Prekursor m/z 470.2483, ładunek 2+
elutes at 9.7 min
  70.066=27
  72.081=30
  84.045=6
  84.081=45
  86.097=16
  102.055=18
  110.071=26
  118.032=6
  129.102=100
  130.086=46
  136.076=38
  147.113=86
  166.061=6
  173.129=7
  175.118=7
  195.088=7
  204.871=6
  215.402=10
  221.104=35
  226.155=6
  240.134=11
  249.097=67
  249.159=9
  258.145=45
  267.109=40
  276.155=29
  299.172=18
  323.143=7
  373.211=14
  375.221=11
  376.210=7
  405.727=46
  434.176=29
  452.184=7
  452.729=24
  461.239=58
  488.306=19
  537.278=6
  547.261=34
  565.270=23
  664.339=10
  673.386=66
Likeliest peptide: EHGQLVEK
Confidence: very high, 99%
Mods: none; Precursor mass error: -0.1 ppm; Share of listed intensity explained: 81%; Bond coverage: 6 of 7; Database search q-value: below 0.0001; Protein's organism: Nasonia vitripennis; Order not fixed by the main ion series: G3-Q4
Fragment ions:
  147.113 y1
  276.155 y2
  375.221 y3
  488.306 y4
  673.386 y6
  405.727 y7 2+
  267.109 b2
  452.184 b4
  565.270 b5
  664.339 b6
  129.102 y1-H2O
  130.086 y1-NH3
  258.145 y2-H2O
  249.097 b2-H2O
  434.176 b4-H2O
  547.261 b5-H2O
  102.055 a1
  537.278 a5
  461.239 prec-H2O 2+
  195.088 HG internal
  299.172 GQL internal
  323.143 HGQ internal
  72.081 V immonium
  84.045 E-H2O immonium
  84.081 K-NH3 immonium
  86.097 L/I immonium
  110.071 H immonium

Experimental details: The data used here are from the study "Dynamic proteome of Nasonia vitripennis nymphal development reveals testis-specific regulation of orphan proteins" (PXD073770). Species sampled: Nasonia vitripennis. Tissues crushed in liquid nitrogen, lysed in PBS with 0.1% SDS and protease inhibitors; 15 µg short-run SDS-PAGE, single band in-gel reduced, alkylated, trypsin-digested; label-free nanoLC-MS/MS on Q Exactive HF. Proteins were proteolysed with trypsin. Measured on Q Exactive HF.